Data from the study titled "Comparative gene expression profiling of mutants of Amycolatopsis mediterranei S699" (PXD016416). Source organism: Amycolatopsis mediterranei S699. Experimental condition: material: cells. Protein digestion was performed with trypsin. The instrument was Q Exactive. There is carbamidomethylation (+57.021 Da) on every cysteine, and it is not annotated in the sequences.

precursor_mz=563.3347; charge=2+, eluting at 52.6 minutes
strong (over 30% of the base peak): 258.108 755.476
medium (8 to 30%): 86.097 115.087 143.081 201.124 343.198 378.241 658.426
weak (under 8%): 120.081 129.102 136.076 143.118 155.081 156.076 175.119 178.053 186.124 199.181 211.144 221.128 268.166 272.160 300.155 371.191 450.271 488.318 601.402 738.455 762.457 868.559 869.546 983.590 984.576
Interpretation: AADLPGITVLR
Posterior probability: 99%
Competing matches: none
Modifications: none; Share of listed intensity explained: 91%; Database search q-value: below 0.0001; Protein's organism: Amycolatopsis mediterranei
Fragment assignments: {"86.097": "immonium L/I", "115.087": "a2", "143.081": "b2", "155.081": "PG internal", "175.119": "y1", "201.124": "TV internal", "211.144": "LP internal", "258.108": "b3", "268.166": "LPG internal", "272.160": "GIT internal", "300.155": "ADL internal", "343.198": "a4", "371.191": "b4", "378.241": "y7++", "488.318": "y4", "601.402": "y5", "658.426": "y6", "738.455": "y7-NH3", "755.476": "y7", "868.559": "y8", "983.590": "y9"}